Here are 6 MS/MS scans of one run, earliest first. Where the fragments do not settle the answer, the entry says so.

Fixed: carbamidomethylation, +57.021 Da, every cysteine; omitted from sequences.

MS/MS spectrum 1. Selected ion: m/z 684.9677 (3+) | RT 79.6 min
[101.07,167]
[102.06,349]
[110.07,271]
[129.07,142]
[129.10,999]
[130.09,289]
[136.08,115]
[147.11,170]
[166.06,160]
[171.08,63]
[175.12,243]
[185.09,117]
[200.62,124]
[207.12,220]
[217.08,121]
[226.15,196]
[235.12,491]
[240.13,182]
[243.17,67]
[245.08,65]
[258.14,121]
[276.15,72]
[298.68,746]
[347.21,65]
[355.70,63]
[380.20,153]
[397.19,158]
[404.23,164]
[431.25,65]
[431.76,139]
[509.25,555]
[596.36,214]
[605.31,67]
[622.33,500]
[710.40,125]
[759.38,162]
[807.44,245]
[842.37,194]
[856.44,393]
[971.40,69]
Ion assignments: 175.12 (y1), 509.25 (y4), 622.33 (y5), 759.38 (y6), 380.20 (y6^2+), 856.44 (y7), 605.31 (y5-NH3), 397.19 (b4-H3PO4), 842.37 (b9-H3PO4), 101.07 (imm Q), 102.06 (imm E), 110.07 (imm H), 136.08 (imm Y)
Ranking:
  GRNS(ph)ATSADEQPHIGNYR | tentative
  GRNSATS(ph)ADEQPHIGNYR | doubtful
  GRNSAT(ph)SADEQPHIGNYR | doubtful
Localization is not certain.
Protein match: Serine/threonine-protein kinase MARK2 (MARK2, Q7KZI7)

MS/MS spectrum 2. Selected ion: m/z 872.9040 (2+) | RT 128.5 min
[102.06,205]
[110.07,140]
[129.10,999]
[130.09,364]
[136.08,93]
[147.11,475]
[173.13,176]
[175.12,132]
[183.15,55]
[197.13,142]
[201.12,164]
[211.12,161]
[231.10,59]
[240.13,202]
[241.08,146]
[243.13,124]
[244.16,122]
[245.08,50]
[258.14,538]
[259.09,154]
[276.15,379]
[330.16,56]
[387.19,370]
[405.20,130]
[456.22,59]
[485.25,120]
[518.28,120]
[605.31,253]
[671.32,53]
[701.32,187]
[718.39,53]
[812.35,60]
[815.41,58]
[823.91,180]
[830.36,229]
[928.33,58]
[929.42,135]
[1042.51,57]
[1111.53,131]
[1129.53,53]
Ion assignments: 147.11 (y1), 276.15 (y2), 405.20 (y3), 518.28 (y4), 605.31 (y5), 718.39 (y6), 928.33 (b8), 129.10 (y1-H2O), 130.09 (y1-NH3), 258.14 (y2-H2O), 387.19 (y3-H2O), 211.12 (b2-NH3), 485.25 (b5-H3PO4), 701.32 (b7-H3PO4), 830.36 (b8-H3PO4), 1042.51 (b10-H3PO4), 823.91 (parent-H3PO4^2+), 173.13 (internal LS-CO), 201.12 (internal LS), 231.10 (internal EE-CO), 241.08 (internal EE-H2O), 243.13 (internal LE), 245.08 (internal DE), 259.09 (internal EE), 330.16 (internal SLE), 102.06 (imm E)
Ranking:
  ARTSS(ph)TDEVLSLEEK | tentative
  ARTS(ph)STDEVLSLEEK | doubtful
  ARTSST(ph)DEVLSLEEK | doubtful
  ART(ph)SSTDEVLSLEEK | doubtful
Localization is not certain.
Protein match: Isoform E47 of Transcription factor E2-alpha (TCF3, P15923-2)

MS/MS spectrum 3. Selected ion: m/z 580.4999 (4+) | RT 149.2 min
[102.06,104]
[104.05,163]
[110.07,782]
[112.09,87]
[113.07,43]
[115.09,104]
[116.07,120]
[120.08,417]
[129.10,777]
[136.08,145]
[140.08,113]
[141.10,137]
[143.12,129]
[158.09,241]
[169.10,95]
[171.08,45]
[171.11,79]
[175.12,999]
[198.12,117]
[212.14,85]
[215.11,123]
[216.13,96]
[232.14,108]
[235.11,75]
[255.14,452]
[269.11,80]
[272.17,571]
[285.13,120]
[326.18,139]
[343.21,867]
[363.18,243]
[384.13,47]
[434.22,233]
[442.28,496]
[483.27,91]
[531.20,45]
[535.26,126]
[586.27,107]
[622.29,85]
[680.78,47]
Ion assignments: 175.12 (y1), 272.17 (y2), 343.21 (y3), 442.28 (y4), 216.13 (b2), 158.09 (y1-NH3), 255.14 (y2-NH3), 326.18 (y3-NH3), 198.12 (b2-H2O), 680.78 (b12-NH3^2+), 141.10 (internal AP-CO), 143.12 (internal AV-CO), 169.10 (internal AP), 171.11 (internal AV), 269.11 (internal HM), 285.13 (internal FH), 384.13 (internal HMD), 531.20 (internal DFHM), 102.06 (imm E), 104.05 (imm M), 110.07 (imm H), 112.09 (imm R-NH3), 120.08 (imm F)
Ranking:
  KSKGESDDFHMDFDS(ph)AVAPR | leaning
  KSKGES(ph)DDFHMDFDSAVAPR | doubtful
Localization is not certain.
Protein match: DNA topoisomerase 2-alpha (TOP2A, P11388)

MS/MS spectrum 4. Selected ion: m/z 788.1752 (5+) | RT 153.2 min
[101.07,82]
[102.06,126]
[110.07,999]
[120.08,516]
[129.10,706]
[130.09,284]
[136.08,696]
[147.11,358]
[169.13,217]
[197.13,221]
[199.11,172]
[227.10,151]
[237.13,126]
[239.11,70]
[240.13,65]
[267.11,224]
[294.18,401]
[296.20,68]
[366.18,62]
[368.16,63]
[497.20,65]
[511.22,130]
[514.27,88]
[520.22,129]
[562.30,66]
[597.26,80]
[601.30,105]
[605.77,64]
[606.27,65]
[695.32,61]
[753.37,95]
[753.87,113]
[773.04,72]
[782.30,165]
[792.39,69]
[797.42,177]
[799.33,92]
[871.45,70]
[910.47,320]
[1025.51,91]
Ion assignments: 147.11 (y1), 294.18 (y2), 514.27 (y4), 601.30 (y5), 797.42 (y15^2+), 910.47 (y17^2+), 1025.51 (y19^2+), 129.10 (y1-H2O), 130.09 (y1-NH3), 799.33 (b7-H2O), 101.07 (a1), 169.13 (internal PV-CO), 197.13 (internal PV), 199.11 (internal EP-CO), 227.10 (internal EP), 237.13 (internal VH), 239.11 (internal HE-CO), 267.11 (internal HE), 296.20 (internal PVV), 366.18 (internal VHE), 368.16 (internal HET), 497.20 (internal HETE), 562.30 (internal PVVHE), 102.06 (imm E), 110.07 (imm H), 120.08 (imm F), 136.08 (imm Y)
Ranking:
  QDSNRSEKEAT(ph)PVVHETEPESGSQPRPAVLSGYFK | doubtful
  QDS(ph)NRSEKEATPVVHETEPESGSQPRPAVLSGYFK | doubtful
  QDSNRS(ph)EKEATPVVHETEPESGSQPRPAVLSGYFK | doubtful
Localization is not certain.

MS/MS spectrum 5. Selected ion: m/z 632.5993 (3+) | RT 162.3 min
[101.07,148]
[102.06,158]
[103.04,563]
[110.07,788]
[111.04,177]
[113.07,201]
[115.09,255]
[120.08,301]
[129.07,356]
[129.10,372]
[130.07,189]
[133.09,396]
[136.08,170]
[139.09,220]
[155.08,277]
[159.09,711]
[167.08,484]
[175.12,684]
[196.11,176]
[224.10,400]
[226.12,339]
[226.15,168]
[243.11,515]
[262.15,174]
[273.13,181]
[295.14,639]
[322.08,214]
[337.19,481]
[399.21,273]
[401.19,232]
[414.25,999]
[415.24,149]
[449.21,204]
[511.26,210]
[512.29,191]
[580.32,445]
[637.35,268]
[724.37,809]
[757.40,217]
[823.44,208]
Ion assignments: 175.12 (y1), 414.25 (y4), 129.07 (b2), 243.11 (b3), 580.32 (y6-H3PO4), 637.35 (y7-H3PO4), 724.37 (y8-H3PO4), 823.44 (y9-H3PO4), 101.07 (a2), 322.08 (internal PGS(ph)), 159.09 (imm W)
Ranking:
  AGNWPGS(ph)PQVSGPS(ph)PAAR | fairly confident
Protein match: Mediator of RNA polymerase II transcription subunit 14 (MED14, O60244)

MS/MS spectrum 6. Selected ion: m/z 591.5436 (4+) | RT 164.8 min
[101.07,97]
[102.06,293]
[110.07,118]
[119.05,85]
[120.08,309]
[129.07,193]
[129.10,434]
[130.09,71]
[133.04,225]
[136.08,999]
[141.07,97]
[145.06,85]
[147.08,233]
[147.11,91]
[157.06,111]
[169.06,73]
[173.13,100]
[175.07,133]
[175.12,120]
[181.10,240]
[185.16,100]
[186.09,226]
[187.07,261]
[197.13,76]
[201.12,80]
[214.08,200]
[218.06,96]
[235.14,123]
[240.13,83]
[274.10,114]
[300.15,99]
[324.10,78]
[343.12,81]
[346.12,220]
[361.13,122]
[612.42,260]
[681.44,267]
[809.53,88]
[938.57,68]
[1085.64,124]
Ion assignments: 147.11 (y1), 612.42 (y5), 175.07 (b2), 361.13 (b4), 129.10 (y1-H2O), 130.09 (y1-NH3), 681.44 (y6-H3PO4), 809.53 (y7-H3PO4), 938.57 (y8-H3PO4), 1085.64 (y9-H3PO4), 157.06 (b2-H2O), 214.08 (b3-H2O), 343.12 (b4-H2O), 147.08 (a2), 145.06 (internal SG), 169.06 (internal GE-H2O), 186.09 (internal GQ), 187.07 (internal GE), 218.06 (internal CG), 274.10 (internal SGE), 300.15 (internal GEI), 324.10 (internal YC), 346.12 (internal CGQ), 101.07 (imm Q), 102.06 (imm E), 120.08 (imm F), 133.04 (imm C(cam)), 136.08 (imm Y)
Ranking:
  SSGEIVYCGQVFEKS(ph)PLRVK | fairly confident
Protein match: Large ribosomal subunit protein eL20 (RPL18A, Q02543)

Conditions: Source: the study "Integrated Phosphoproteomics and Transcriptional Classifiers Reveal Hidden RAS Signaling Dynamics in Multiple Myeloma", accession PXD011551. The sample was obtained from Homo sapiens. The proteins had been digested by trypsin. The fragmentation method was HCD, and the measurements were made on Q Exactive Plus.